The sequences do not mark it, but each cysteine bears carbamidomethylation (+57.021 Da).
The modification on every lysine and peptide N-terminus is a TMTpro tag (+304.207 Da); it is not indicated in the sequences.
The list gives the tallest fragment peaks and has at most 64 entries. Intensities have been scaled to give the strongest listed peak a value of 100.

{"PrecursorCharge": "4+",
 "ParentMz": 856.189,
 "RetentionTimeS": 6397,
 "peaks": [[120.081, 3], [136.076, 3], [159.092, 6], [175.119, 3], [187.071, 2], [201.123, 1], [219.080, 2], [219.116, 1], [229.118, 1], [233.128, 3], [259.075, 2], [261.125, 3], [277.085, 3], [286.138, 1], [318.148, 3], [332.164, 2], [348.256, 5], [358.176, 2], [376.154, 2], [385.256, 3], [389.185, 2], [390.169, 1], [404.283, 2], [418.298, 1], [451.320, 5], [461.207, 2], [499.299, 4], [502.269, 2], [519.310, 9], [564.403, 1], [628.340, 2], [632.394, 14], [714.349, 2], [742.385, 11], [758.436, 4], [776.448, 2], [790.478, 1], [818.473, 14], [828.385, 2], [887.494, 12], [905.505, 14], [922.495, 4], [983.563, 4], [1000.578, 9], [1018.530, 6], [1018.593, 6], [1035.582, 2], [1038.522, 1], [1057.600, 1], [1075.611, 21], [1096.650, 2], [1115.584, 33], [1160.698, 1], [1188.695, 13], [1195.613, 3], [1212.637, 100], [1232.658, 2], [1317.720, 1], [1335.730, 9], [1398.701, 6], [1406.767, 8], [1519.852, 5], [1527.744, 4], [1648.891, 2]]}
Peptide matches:
- VDIWSLGIM[Oxidation]AIEM[Oxidation]VEGEPPYLNENPLR, probability 99%
Modifications: oxidation on M9 and oxidation on M13 | Formula: C147[13C]7H242N34[15N]2O47S2 | Calculated mass: 3420.7270 Da | Explained intensity: 89% | Bonds covered: 22 of 26 | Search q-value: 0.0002 | Precursor neutral mass: 3420.727 Da | Residues the ladder does not order: M13-V14, G16-E17, Y20-L21, P25-L26
Fragment annotation:
175.119  y1
385.256  y3
499.299  y4
628.340  y5
742.385  y6
1018.530  y8
1115.584  y9
1212.637  y10
1398.701  y12
1527.744  y13
404.283  b1
519.310  b2
632.394  b3
818.473  b4
905.505  b5
1018.593  b6
1075.611  b7
1188.695  b8
1335.730  b9
1406.767  b10
1519.852  b11
1648.891  b12
1195.613  y10-NH3
887.494  b5-H2O
1000.578  b6-H2O
1057.600  b7-H2O
1317.720  b9-H2O
790.478  a4
1160.698  a8
187.071  internal EG
201.123  internal SL
219.080  internal M[Oxidation]A
229.118  internal DI
259.075  internal EM[Oxidation]-H2O
261.125  internal IM[Oxidation]
277.085  internal EM[Oxidation]
286.138  internal VEG
318.148  internal GIM[Oxidation]
332.164  internal IM[Oxidation]A
358.176  internal PPY
376.154  internal EM[Oxidation]V
389.185  internal GIM[Oxidation]A
390.169  internal IEM[Oxidation]
461.207  internal M[Oxidation]AIE
714.349  internal PPYLNE
136.076  imm Y
159.092  imm W

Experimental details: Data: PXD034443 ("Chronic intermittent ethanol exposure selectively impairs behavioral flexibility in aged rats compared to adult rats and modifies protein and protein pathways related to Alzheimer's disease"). The sample under study is from Rattus norvegicus. Conditions of this sample: material: hippocampus; time: aged (70 weeks old at start); tmt mix: ethanol gavage and water gavage rats; fraction: 17. Digestion: trypsin. MS instrument: Q Exactive HF.